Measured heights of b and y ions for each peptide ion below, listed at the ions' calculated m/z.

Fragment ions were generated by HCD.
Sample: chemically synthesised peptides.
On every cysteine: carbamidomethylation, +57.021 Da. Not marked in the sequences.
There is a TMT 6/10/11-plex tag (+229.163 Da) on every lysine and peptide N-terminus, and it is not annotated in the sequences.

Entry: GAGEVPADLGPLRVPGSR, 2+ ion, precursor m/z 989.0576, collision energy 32
(175.119 15) [y1]
(287.192 3) [b1]
(416.225 14) [y4]
(515.294 9) [y5]
(526.322 18) [y10++]
(544.293 29) [b4]
(643.361 31) [b5]
(671.395 17) [y6]
(717.415 14) [y14++]
(731.914 4) [b13++]
(784.479 6) [y7]
(810.447 4) [y16++]
(902.002 9) [b17++]
(926.478 100) [b8]
(1039.562 8) [b9]
(1051.637 84) [y10]
(1096.584 4) [b10]
(1193.636 5) [b11]
(1306.720 5) [b12]
(1334.754 10) [y13]
(1462.822 4) [b13]

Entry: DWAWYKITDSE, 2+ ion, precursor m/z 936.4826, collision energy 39
(148.060 2) [y1]
(235.092 3) [y2]
(345.197 100) [b1]
(531.276 42) [b2]
(602.314 64) [b3]
(654.861 32) [b6++]
(711.403 7) [b7++]
(761.927 4) [b8++]
(764.388 1) [y10++]
(788.393 30) [b4]
(819.440 23) [b9++]
(862.956 2) [b10++]
(921.509 11) [y6]
(951.456 16) [b5]
(1084.572 7) [y7]
(1270.652 5) [y8]
(1527.768 2) [y10]

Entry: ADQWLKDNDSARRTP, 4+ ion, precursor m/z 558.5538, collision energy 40
(116.071 12) [y1]
(217.118 3) [y2]
(300.682 3) [y5++]
(301.207 7) [b1]
(344.198 100) [y6++]
(373.219 6) [y3]
(401.712 3) [y7++]
(416.234 47) [b2]
(458.733 40) [y8++]
(501.281 2) [y11+++]
(544.293 45) [b3]
(563.307 2) [y12+++]
(600.861 6) [b6++]
(605.994 8) [y13+++]
(620.332 2) [b12+++]
(644.336 4) [y14+++]
(658.374 20) [b7++]
(672.366 2) [b13+++]
(694.876 1) [y10++]
(715.396 3) [b8++]
(730.372 17) [b4]
(772.909 17) [b9++]
(843.456 3) [b5]
(844.458 2) [y12++]

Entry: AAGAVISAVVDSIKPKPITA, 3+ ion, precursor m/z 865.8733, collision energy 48
(191.103 4) [y2]
(301.207 43) [b1]
(372.244 23) [b2]
(401.239 4) [y4]
(429.266 42) [b3]
(500.303 100) [b4]
(599.371 87) [b5]
(706.966 1) [y9++]
(712.456 23) [b6]
(758.497 5) [y5]
(799.488 18) [b7]
(855.550 13) [y6]
(870.525 12) [b8]
(942.582 2) [y14++]
(969.593 8) [b9]
(1068.661 2) [b10]
(1183.688 4) [b11]
(1212.808 2) [y7]
(1270.720 2) [b12]

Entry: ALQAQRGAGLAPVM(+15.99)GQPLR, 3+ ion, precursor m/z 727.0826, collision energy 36
(175.119 62) [y1]
(301.207 35) [b1]
(385.256 14) [y3]
(414.291 17) [b2]
(449.277 28) [b6++]
(457.250 11) [y8++]
(513.314 11) [y4]
(541.817 13) [b9++]
(542.350 30) [b3]
(570.336 24) [y5]
(598.359 45) [b10++]
(613.387 18) [b4]
(633.878 100) [b11++]
(682.404 33) [b12++]
(731.938 41) [b13++]
(741.446 13) [b5]
(805.456 10) [b14++]
(833.967 7) [b15++]
(897.996 24) [b16++]
(913.492 23) [y8]
(940.020 11) [y18++]
(984.530 10) [y9]
(1266.748 17) [b11]

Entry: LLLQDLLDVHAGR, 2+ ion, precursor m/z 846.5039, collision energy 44
(175.119 27) [y1]
(232.140 11) [y2]
(303.178 16) [y3]
(343.254 100) [b1]
(440.236 16) [y4]
(456.338 59) [b2]
(539.305 72) [y5]
(569.422 24) [b3]
(654.332 6) [y6]
(697.481 10) [b4]
(767.416 4) [y7]
(812.508 49) [b5]
(880.500 18) [y8]
(925.592 9) [b6]
(995.527 4) [y9]
(1038.676 3) [b7]
(1123.585 2) [y10]
(1153.703 15) [b8]
(1236.670 3) [y11]
(1349.754 3) [y12]

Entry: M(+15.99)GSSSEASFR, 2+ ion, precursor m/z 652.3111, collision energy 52
(175.119 100) [y1]
(322.187 19) [y2]
(377.206 2) [b1]
(409.219 10) [y3]
(480.257 36) [y4]
(609.299 9) [y5]
(695.323 2) [b5]
(696.331 9) [y6]
(783.363 15) [y7]
(870.395 6) [y8]
(927.417 16) [y9]
(982.435 4) [b8]

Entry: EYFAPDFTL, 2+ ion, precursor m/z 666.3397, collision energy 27
(132.102 3) [y1]
(233.150 36) [y2]
(359.213 2) [b1]
(380.218 3) [y3]
(522.276 3) [b2]
(592.298 17) [y5]
(669.345 15) [b3]
(740.382 100) [b4]
(952.461 57) [b6]
(1099.530 32) [b7]
(1200.578 3) [b8]

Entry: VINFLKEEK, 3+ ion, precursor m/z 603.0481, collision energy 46
(329.239 100) [b1]
(376.276 37) [y1]
(442.323 38) [b2]
(496.313 4) [y4++]
(505.318 30) [y2]
(552.855 5) [y5++]
(556.366 62) [b3]
(587.392 4) [b6++]
(626.389 5) [y6++]
(634.361 34) [y3]
(651.913 3) [b7++]
(683.411 6) [y7++]
(703.434 33) [b4]
(716.434 2) [b8++]
(739.953 7) [y8++]
(816.518 18) [b5]
(991.619 5) [y4]
(1104.703 4) [y5]
(1251.771 1) [y6]
(1365.814 1) [y7]

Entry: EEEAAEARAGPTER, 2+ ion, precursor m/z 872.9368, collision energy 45
(175.119 100) [y1]
(304.162 9) [y2]
(359.213 75) [b1]
(429.233 11) [y8++]
(488.255 62) [b2]
(502.262 9) [y4]
(558.280 9) [b8++]
(559.283 26) [y5]
(564.791 6) [y11++]
(617.298 79) [b3]
(630.321 24) [y6]
(688.335 75) [b4]
(759.372 54) [b5]
(857.459 9) [y8]
(888.415 58) [b6]
(959.452 23) [b7]

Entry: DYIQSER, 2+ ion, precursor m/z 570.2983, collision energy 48
(175.119 87) [y1]
(304.162 9) [y2]
(345.197 87) [b1]
(391.194 10) [y3]
(508.260 100) [b2]
(519.252 8) [y4]
(621.345 44) [b3]
(632.336 7) [y5]
(749.403 15) [b4]
(795.400 32) [y6]
(836.435 3) [b5]

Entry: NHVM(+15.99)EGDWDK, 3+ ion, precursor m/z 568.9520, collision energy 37
(241.140 28) [b2++]
(290.674 33) [b3++]
(344.213 20) [b1]
(364.192 32) [b4++]
(376.276 60) [y1]
(396.708 6) [y4++]
(425.219 9) [y5++]
(428.713 9) [b5++]
(457.224 6) [b6++]
(481.272 100) [b2]
(491.303 60) [y2]
(514.737 16) [b7++]
(580.340 28) [b3]
(677.382 42) [y3]
(727.376 2) [b4]
(792.409 19) [y4]
(849.430 25) [y5]
(978.473 14) [y6]
(1028.467 3) [b7]
(1125.508 2) [y7]

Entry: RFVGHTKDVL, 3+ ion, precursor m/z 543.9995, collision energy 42
(132.102 29) [y1]
(193.639 50) [b1++]
(231.170 21) [y2]
(267.173 14) [b2++]
(316.708 14) [b3++]
(345.218 29) [b4++]
(386.271 71) [b1]
(413.748 64) [b5++]
(464.272 21) [b6++]
(471.285 21) [y6++]
(622.864 100) [y9++]
(632.408 29) [b3]
(689.430 57) [b4]
(700.414 14) [b8++]
(703.455 50) [y4]
(804.503 86) [y5]
(826.489 29) [b5]
(927.536 14) [b6]
(941.562 21) [y6]

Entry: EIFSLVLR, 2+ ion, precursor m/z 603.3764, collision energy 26
(175.119 100) [y1]
(288.203 7) [y2]
(359.213 42) [b1]
(472.297 24) [b2]
(587.388 10) [y5]
(619.365 12) [b3]
(706.397 15) [b4]
(734.456 26) [y6]
(819.481 47) [b5]
(847.540 45) [y7]
(918.550 75) [b6]
(1031.634 64) [b7]